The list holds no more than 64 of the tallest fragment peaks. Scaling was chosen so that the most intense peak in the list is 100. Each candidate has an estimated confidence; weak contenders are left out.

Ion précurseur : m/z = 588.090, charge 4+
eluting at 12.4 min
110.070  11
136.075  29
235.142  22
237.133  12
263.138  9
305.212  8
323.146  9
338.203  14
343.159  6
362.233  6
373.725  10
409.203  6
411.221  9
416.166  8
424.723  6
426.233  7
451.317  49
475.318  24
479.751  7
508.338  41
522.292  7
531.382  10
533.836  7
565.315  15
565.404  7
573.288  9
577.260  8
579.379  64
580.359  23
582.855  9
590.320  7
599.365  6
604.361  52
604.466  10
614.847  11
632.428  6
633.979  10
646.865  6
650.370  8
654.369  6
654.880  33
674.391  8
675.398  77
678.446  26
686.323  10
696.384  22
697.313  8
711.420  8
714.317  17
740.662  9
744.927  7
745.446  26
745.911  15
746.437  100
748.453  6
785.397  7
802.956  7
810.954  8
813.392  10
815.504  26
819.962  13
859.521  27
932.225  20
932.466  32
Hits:
- (tmtpro)-GLEAALVYVENAHVAGK(tmtpro) | 0.99
Modifications: a TMTpro tag on the N-terminus and a TMTpro tag on K17
Calculated monoisotopic mass: 2348.3349 Da
Share of listed intensity explained: 60%
Bonds covered: 14 of 16
Protein match: Cytoskeleton-associated protein 5 (CKAP5, Q14008)
Measured neutral mass: 2348.331 Da
Residues the ladder does not order: E10-A12
Assignments: [(451.317, "y1 +K(tmtpro)"), (508.338, "y2 +G"), (579.379, "y3 +A"), (678.446, "y4 +V"), (815.504, "y5 +H"), (565.315, "y8^2 +ENA"), (614.847, "y9^2 +V"), (696.384, "y10^2 +Y"), (745.911, "y11^2 +V"), (362.233, "b1 +(tmtpro)-G"), (475.318, "b2 +L"), (604.361, "b3 +E"), (675.398, "b4 +A"), (746.437, "b5 +A"), (859.521, "b6 +L"), (235.142, "internal-VY-CO"), (237.133, "internal-HV"), (263.138, "internal-VY"), (323.146, "internal-NAH"), (343.159, "internal-VEN"), (110.070, "imm(H)"), (136.075, "imm(Y)"), (305.212, "tag ion")]

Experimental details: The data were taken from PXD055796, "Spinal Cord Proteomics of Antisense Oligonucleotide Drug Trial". Species: Homo sapiens. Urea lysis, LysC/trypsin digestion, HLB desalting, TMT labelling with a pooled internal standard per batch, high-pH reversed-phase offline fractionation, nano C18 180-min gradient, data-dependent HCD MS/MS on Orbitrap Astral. Sample details: run type: fraction series; material: spinal cord tissue; extract: high-pH reversed-phase peptide fraction; fraction: 05. The digesting enzyme was trypsin. The spectra come from Orbitrap Astral, and fragmentation was by HCD.